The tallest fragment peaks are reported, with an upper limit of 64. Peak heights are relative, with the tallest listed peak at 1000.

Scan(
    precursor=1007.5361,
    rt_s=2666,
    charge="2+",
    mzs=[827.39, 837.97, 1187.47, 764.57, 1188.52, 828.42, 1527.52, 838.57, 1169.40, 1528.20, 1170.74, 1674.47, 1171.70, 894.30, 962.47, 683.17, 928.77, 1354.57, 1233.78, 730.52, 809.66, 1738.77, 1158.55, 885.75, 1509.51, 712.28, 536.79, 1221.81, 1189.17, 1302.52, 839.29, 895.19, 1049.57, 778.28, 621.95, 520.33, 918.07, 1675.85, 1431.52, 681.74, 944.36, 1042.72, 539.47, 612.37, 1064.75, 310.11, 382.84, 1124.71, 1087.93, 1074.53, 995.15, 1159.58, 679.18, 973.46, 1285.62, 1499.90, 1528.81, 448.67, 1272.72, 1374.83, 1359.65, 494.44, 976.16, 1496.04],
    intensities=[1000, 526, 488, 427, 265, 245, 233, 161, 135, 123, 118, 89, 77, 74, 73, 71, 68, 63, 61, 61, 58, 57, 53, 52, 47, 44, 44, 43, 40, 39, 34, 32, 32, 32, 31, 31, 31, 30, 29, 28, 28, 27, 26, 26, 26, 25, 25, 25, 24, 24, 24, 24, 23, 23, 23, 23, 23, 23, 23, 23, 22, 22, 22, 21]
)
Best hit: LIIFPGANM[+15.9949]LTPPDELEK
Confidence: 99%
Not ruled out: none found
Modified residues: oxidation on M9; Formula: C92H148N20O28S; Calculated mass: 2013.0493 Da; Bond coverage: 6 of 17; From protein: Deoxyribokinase (rbsK, A0A1F2PL08); Position in protein: 108-125; Species: Acetobacterium wieringae
Interpreted peaks: [(764.57, "y14 2+"), (827.39, "y7"), (828.42, "y7 iso1"), (837.97, "y15 2+"), (973.46, "b9"), (1169.40, "b11-H2O"), (1170.74, "b11-NH3 or y10-H2O"), (1187.47, "b11"), (1285.62, "y11-NH3"), (1302.52, "y11"), (1527.52, "y14"), (1674.47, "y15"), (1738.77, "b16")]

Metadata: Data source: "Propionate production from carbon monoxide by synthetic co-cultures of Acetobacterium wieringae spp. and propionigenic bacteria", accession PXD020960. The study covers Acetobacterium wieringae and Anaerotignum neopropionicum DSM 3847. Cell pellets lysed in SDS buffer with sonication; 60 µg protein run shortly on SDS-PAGE, lane cut into four slices, reduced, alkylated, in-gel trypsin digested, C18 cleanup; nanoLC C18 reversed phase, LTQ-Orbitrap XL positive mode, data-dependent CID MS/MS, label-free quantitation. Conditions of this sample: strain: Acetobacterium wieringae strain JM + Anaerotignum neopropionicum DSM 3847; material: cell pellet; treatment: carbon monoxide with 20 mM acetate; medium: basal medium with 1 mM formate, 0.1 g/L yeast extract, 20 mM acetate, CO/N2/CO2 (50:30:20) headspace; time: day 15; extract: SDS lysate, in-gel trypsin digest; fraction: gel slice 3. The protease used was trypsin. Fragment ions were generated by CID. The fragment scans are low resolution (about ±0.5 m/z).